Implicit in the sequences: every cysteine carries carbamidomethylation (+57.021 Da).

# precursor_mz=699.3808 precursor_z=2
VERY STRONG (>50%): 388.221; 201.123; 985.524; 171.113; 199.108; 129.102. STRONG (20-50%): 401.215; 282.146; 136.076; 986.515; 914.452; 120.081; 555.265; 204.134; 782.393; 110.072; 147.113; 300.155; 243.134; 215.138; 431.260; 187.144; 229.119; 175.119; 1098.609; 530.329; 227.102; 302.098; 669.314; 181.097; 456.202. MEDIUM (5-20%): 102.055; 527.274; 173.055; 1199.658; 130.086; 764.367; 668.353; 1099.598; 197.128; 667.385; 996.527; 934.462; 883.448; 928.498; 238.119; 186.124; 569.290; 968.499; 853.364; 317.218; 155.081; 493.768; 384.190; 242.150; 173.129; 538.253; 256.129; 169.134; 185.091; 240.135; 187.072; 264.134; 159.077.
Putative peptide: TPTLGGGFHVNLGK
Confidence in the match: 0.99
PTMs: none
Molecular formula: C63H100N18O18
Theoretical neutral mass: 1396.7463 Da
Backbone bonds with an ion: 10 of 13
Peaks accounted for: imm. H = 110.072 | imm. F = 120.081 | y(1)-H2O = 129.102 | y(1)-NH3 = 130.086 | y(1) = 147.113 | a(2) = 171.113 | b(2)-H2O = 181.097 | y(2)-H2O = 186.124 | b(2) = 199.108 | y(2) = 204.134 | b(3)-H2O = 282.146 | b(3) = 300.155 | y(3) = 317.218 | y(4) = 431.260 | y(5) = 530.329 | y(6) = 667.385 | y(9) = 928.498 | y(10)-NH3 = 968.499 | y(10) = 985.524 | y(11) = 1098.609 | y(12) = 1199.658

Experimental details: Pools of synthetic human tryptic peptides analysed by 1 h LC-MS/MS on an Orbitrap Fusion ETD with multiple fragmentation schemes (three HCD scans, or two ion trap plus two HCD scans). Experimental condition: run type: standard. The fragmentation method was HCD. Material: synthetic peptides.